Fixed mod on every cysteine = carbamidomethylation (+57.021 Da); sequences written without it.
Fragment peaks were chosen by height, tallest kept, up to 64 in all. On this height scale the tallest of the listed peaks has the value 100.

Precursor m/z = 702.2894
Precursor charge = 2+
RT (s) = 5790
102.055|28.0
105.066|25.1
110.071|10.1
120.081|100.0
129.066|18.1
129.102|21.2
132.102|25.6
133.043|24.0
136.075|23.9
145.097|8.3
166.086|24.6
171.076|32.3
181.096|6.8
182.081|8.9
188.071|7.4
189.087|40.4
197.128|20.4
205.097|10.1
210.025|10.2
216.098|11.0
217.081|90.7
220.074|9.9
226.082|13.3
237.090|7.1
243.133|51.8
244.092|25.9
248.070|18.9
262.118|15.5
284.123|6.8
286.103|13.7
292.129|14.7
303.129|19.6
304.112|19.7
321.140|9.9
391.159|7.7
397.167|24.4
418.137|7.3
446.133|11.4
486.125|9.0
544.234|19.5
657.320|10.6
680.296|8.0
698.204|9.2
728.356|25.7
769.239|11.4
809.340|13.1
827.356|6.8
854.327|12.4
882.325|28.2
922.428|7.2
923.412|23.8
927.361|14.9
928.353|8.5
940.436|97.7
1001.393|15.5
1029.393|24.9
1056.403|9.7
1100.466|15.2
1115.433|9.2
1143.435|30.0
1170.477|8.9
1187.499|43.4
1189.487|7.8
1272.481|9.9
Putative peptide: TDSCPDALFNEL and a sodium ion in place of a proton (+21.982 Da), position not fixed by the fragments
ID confidence: 90%
Source protein: Syntaxin-binding protein 1 (STXBP1, P61764)
Species: Homo sapiens
Neutral mass: 1402.564 Da
Fragment ions: {"102.06": "E immonium", "120.08": "F immonium", "132.10": "y1", "133.04": "C(cam) immonium", "189.09": "a2", "216.10": "int(NE-28)", "217.08": "b2", "220.07": "int(SC-28)", "226.08": "int(NE-18)", "243.13": "y2-18", "244.09": "int(NE)", "248.07": "int(SC)", "262.12": "int(FN)", "286.10": "b3-18", "304.11": "b3", "391.16": "int(FNE)", "446.13": "b4-18", "680.30": "int(PD[Cation:Na]ALFN)", "698.20": "b6", "769.24": "b7", "854.33": "a8", "882.33": "b8", "922.43": "y8-18", "923.41": "y8-17", "940.44": "y8", "1001.39": "a9", "1029.39": "b9", "1100.47": "y9", "1143.44": "b10", "1170.48": "y10-17", "1187.50": "y10", "1272.48": "b11"}

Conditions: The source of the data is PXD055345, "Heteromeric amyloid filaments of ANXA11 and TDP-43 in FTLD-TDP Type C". The sample material stems from Homo sapiens. Recorded for this sample: material: prefrontal cortex, sarkosyl-insoluble filament extract; clinical group: FTLD-TDP type C; extract: sarkosyl-insoluble, chymotrypsin digest; fraction: 1. The sample was digested using chymotrypsin. Run on Q Exactive Plus, fragmented with HCD.